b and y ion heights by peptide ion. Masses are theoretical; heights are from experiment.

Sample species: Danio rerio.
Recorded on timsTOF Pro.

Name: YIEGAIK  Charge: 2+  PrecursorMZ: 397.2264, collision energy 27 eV
	260.197(100%) y2
	517.298(100%) y5
	388.255(70%) y4
	630.382(57%) y6
	534.256(48%) b5
	406.197(47%) b3

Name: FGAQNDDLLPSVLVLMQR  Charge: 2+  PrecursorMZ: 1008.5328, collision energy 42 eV
	434.218(100%) y3
	1042.608(73%) y9
	404.193(67%) b4
	547.302(62%) y4
	974.458(44%) b9
	945.555(42%) y8
	861.374(40%) b8
	1155.692(40%) y10
	646.370(21%) y5
	858.523(21%) y7
	1383.803(19%) y12

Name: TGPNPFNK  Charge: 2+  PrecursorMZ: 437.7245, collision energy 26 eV
	505.277(100%) y4
	261.156(57%) y2
	619.320(47%) y5
	716.373(39%) y6
	408.224(36%) y3
	773.394(36%) y7
	370.172(33%) b4
	467.225(13%) b5
	614.293(5%) b6

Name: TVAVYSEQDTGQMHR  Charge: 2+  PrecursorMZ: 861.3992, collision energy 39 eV
	371.229(100%) b4
	844.373(60%) y7
	621.324(43%) b6
	1188.506(42%) y10
	272.160(38%) b3
	1094.500(37%) b10
	729.346(35%) y6
	1351.570(29%) y11
	201.123(26%) b2
	972.432(26%) y8
	1450.638(26%) y12
	443.218(26%) y3
	750.367(25%) b7
	571.277(21%) y4
	1101.474(21%) y9
	878.425(19%) b8
	312.178(18%) y2
	534.292(17%) b5
	628.298(14%) y5
	993.452(14%) b9
	1279.580(7%) b12

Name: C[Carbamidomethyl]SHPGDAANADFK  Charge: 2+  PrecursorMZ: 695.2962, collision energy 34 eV
	480.245(100%) y4
	1005.464(98%) y10
	294.181(73%) y2
	385.129(67%) b3
	539.203(50%) b5
	594.288(43%) y5
	409.208(40%) y3
	665.325(39%) y6
	910.347(32%) b9
	654.230(31%) b6
	1142.522(31%) y11
	736.362(28%) y7
	908.411(27%) y9
	725.267(24%) b7
	796.304(23%) b8
	1096.411(21%) b11
	851.389(14%) y8
	981.384(10%) b10

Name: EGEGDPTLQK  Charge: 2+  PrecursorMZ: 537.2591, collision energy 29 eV
	489.303(100%) y4
	275.171(78%) y2
	586.356(78%) y5
	388.255(76%) y3
	887.447(74%) y8
	758.404(54%) y7
	701.383(39%) y6
	927.405(39%) b9
	944.468(20%) y9

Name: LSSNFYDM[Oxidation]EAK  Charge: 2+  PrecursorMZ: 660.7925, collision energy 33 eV
	772.318(100%) y6
	347.193(80%) y3
	549.267(59%) b5
	1103.435(53%) b9
	919.387(46%) y7
	494.228(42%) y4
	609.255(32%) y5
	1120.462(28%) y9
	288.155(13%) b3
	1033.430(13%) y8
	1207.494(13%) y10

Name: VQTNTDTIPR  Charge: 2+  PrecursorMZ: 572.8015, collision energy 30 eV
	917.469(100%) y8
	272.172(67%) y2
	385.256(66%) y3
	486.303(47%) y4
	816.421(43%) y7
	659.299(42%) b6
	601.330(37%) y5
	228.134(30%) b2
	702.378(30%) y6
	873.431(23%) b8
	760.347(17%) b7
	329.182(14%) b3
	1045.527(9%) y9
	443.225(7%) b4
	544.273(7%) b5

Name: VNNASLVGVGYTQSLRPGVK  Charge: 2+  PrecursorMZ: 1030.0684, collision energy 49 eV
	698.383(100%) b7
	400.255(91%) y4
	854.473(77%) b9
	599.315(75%) b6
	756.473(63%) y7
	985.579(59%) y9
	556.357(51%) y5
	1205.664(47%) y11
	1304.732(47%) y12
	328.162(45%) b3
	486.231(41%) b5
	399.199(35%) b4
	669.441(33%) y6
	911.495(27%) b10
	755.405(15%) b8
	1361.754(15%) y13
	1074.558(13%) b11
	1175.605(12%) b12
	1460.822(12%) y14

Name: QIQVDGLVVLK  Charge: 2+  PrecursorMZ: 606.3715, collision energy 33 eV
	641.325(100%) b6
	842.535(100%) y8
	458.334(83%) y4
	359.265(54%) y3
	743.466(41%) y7
	1083.677(26%) y10
	628.439(20%) y6
	970.593(20%) y9

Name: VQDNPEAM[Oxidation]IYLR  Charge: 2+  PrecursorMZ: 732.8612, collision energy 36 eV
	451.266(100%) y3
	564.350(62%) y4
	343.161(59%) b3
	457.204(55%) b4
	1008.518(51%) y8
	711.386(33%) y5
	683.299(26%) b6
	782.423(25%) y6
	288.203(24%) y2
	901.372(23%) b8
	911.466(23%) y7
	228.134(17%) b2
	1122.561(14%) y9
	1237.588(9%) y10
	554.257(6%) b5
	1014.456(6%) b9